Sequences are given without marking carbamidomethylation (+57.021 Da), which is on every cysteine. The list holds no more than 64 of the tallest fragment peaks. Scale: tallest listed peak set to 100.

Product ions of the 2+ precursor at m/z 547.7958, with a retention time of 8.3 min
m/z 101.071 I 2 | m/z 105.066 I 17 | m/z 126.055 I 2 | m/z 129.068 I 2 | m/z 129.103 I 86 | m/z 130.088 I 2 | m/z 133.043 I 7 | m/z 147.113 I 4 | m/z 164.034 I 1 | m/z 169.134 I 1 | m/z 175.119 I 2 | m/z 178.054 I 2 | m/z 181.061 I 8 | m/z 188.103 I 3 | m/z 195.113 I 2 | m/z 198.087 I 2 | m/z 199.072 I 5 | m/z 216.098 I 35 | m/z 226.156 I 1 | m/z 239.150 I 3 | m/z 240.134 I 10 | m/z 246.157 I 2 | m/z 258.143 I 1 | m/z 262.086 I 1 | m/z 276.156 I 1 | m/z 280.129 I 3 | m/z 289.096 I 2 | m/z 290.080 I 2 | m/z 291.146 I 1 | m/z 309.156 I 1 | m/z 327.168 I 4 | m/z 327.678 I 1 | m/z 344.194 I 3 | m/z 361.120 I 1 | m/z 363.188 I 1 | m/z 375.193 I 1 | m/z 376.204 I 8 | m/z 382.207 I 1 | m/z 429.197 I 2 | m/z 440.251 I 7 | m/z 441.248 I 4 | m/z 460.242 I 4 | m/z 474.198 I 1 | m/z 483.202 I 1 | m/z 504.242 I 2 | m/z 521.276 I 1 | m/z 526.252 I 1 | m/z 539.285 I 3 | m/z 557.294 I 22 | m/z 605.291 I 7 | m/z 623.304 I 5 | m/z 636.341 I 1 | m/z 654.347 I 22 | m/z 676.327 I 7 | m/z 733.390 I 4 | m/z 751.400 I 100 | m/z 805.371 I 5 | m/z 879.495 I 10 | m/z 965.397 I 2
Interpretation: SQKPPPPSEK
P(correct): 99%
Other contenders: none close
Chemical formula: C48H79N13O16 | Monoisotopic mass: 1093.5768 Da | Precursor error: +0.2 ppm | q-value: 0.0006 | Source protein: BAG family molecular chaperone regulator 3 (BAG3, O95817) | Protein positions: 352-361 | Species: Homo sapiens | Measured neutral mass: 1093.577 Da | Order taken from the database: S1-Q2
Labelled peaks:
101.07	Q immonium
129.10	y1-H2O
130.09	y1-NH3
147.11	y1
188.10	a2
195.11	internal PP
198.09	b2-H2O
199.07	b2-NH3
216.10	b2
226.16	internal KP
258.14	y2-H2O
276.16	y2
327.17	b3-NH3
327.68	y6++
344.19	b3
363.19	y3
376.20	y7++
440.25	y8++
441.25	b4
460.24	y4
521.28	b5-NH3
539.29	p-NH3++
557.29	y5
605.29	internal PPPPSE
636.34	y6-H2O
654.35	y6
733.39	y7-H2O
751.40	y7
879.50	y8

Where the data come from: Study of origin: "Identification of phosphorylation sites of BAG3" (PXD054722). Species of origin: Homo sapiens. Anti-FLAG immunoprecipitation of BAG3-FLAG, SDS-PAGE, band excision, in-gel trypsin digestion; EASY-nLC 1000 nanoLC, homemade C18 column, Q Exactive Plus DDA (top 20), phospho-S/T/Y search in Proteome Discoverer 2.4. Sample conditions: strain: HEK293; material: cells; genotype: BAG3-FLAG + CaMKIIβ(D-S)-Myc overexpression; extract: anti-FLAG immunoprecipitate, BAG3 gel band, trypsin digest. The enzyme used for digestion was trypsin. The experiment used HCD for fragmentation.